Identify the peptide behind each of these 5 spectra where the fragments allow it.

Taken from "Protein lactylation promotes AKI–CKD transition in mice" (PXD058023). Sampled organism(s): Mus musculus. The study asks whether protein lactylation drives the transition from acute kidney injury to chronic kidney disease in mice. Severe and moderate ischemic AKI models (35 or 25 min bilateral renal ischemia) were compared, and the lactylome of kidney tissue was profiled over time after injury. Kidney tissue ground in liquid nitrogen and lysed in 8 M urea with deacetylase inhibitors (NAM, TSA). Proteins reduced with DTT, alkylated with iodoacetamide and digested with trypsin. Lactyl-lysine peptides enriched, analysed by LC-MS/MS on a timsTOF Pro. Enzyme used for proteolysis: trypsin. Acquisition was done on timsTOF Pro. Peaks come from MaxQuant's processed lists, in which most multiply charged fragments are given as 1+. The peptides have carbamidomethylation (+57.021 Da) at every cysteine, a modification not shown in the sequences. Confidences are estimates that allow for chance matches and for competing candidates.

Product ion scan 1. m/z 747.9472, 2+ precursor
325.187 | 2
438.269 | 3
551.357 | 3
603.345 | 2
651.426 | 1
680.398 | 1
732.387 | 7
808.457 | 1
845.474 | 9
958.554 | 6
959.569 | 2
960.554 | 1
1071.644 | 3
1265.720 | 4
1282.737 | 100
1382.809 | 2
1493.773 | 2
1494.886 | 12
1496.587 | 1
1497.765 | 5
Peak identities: 603.345 (y5), 732.387 (y6), 845.474 (y7), 958.554 (y8), 1071.644 (y9), 1282.737 (y11), 1265.720 (y11-NH3), 1494.886 (prec), 325.187 (internal-PNI), 438.269 (internal-PNIL), 551.357 (internal-PNILL), 680.398 (internal-PNILLE)
Best hit: IVPNILLEQGK[+72.0211]AK
Certainty: more likely than not
Other possibilities: IVPNILLEQGKAK[+72.0211] - less likely
Positional isomers that this scan does not fully resolve.
Protein: Citrate synthase, mitochondrial (Cs, Q9CZU6)
Species: Mus musculus

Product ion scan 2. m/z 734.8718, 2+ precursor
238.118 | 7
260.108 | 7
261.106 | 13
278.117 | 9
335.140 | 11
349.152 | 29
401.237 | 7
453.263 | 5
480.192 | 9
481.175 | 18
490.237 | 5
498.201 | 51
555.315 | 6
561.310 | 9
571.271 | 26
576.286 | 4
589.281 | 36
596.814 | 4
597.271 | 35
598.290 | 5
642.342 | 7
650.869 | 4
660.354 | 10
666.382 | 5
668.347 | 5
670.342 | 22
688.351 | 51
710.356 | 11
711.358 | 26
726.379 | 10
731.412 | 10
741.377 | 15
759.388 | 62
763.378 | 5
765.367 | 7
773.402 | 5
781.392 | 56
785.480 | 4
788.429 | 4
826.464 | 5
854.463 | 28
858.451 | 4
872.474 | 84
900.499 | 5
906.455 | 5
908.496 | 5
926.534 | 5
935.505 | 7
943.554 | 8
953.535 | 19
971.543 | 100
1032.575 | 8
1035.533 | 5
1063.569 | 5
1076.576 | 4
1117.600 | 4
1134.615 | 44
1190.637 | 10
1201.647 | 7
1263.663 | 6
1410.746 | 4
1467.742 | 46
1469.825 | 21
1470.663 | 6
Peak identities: 278.117 (y2), 335.140 (y3), 498.201 (y4), 597.271 (y5), 710.356 (y6), 781.392 (y7), 589.281 (b5), 688.351 (b6), 759.388 (b7), 872.474 (b8), 971.543 (b9), 1134.615 (b10), 660.354 (b12++), 260.108 (y2-H2O), 480.192 (y4-H2O), 481.175 (y4-NH3), 668.347 (y12-H2O++), 571.271 (b5-H2O), 670.342 (b6-H2O), 741.377 (b7-H2O), 854.463 (b8-H2O), 953.535 (b9-H2O), 349.152 (internal-YGQ), 401.237 (internal-SK[+86.0368]V)
Best hit: DATSK[+86.0368]VALVYGQM
Certainty: highly likely
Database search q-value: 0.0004
Protein: ATP synthase F(1) complex catalytic subunit beta, mitochondrial (Atp5f1b, P56480)
Species: Mus musculus
Residues whose order the peaks leave open: D1-K5

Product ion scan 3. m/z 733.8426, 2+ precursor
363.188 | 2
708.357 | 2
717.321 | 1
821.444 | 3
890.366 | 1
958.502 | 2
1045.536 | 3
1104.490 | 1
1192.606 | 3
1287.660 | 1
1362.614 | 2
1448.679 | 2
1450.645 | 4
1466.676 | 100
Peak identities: 363.188 (y3), 708.357 (y5), 821.444 (y6), 958.502 (y7), 1045.536 (y8), 1192.606 (y9), 890.366 (b7), 1104.490 (b8), 1466.676 (prec)
Best hit: NCFSHLMK[+86.0368]SEK
Certainty: about even

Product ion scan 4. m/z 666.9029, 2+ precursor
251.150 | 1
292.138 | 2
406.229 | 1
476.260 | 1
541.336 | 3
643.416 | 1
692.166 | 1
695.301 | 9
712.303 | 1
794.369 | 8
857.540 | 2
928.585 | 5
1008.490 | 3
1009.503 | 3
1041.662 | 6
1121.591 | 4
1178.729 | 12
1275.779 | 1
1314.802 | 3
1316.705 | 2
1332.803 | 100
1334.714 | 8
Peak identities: 643.416 (y5), 857.540 (y6), 928.585 (y7), 1041.662 (y8), 1178.729 (y9), 1275.779 (y10), 292.138 (b3), 476.260 (b5), 1332.803 (prec)
Best hit: GPHLAK[+86.0368]LELIR
Certainty: highly likely
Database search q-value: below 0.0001
Protein: N-alpha-acetyltransferase 25, NatB auxiliary subunit (Naa25, Q8BWZ3)
Species: Mus musculus
Residues whose order the peaks leave open: L7-R11

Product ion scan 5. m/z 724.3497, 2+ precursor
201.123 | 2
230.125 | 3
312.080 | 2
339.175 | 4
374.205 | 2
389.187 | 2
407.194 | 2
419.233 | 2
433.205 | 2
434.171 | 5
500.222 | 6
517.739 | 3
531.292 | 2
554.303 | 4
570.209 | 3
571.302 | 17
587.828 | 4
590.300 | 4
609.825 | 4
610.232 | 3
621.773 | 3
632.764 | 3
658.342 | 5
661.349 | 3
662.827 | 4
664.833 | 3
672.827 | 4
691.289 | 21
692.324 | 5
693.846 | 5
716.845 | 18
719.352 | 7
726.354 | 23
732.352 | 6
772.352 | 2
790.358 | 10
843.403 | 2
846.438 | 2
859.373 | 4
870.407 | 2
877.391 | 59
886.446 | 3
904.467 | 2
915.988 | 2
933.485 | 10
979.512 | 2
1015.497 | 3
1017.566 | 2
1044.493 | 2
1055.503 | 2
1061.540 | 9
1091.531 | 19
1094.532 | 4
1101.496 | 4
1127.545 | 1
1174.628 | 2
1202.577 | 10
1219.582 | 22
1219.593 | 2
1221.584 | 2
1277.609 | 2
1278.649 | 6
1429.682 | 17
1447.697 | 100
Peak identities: 433.205 (y3), 691.289 (y5), 790.358 (y6), 877.391 (y7), 1091.531 (y8), 1219.582 (y9), 658.342 (b5), 886.446 (b7), 1015.497 (b8), 772.352 (y6-H2O), 859.373 (y7-H2O), 201.123 (a2), 1447.697 (prec)
Best hit: DLQK[+86.0368]SVEEEER
Certainty: highly likely
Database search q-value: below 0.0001
Protein: Ribosome-binding protein 1 (Rrbp1, Q99PL5)
Species: Mus musculus
Residues whose order the peaks leave open: D1-L2, E9-R11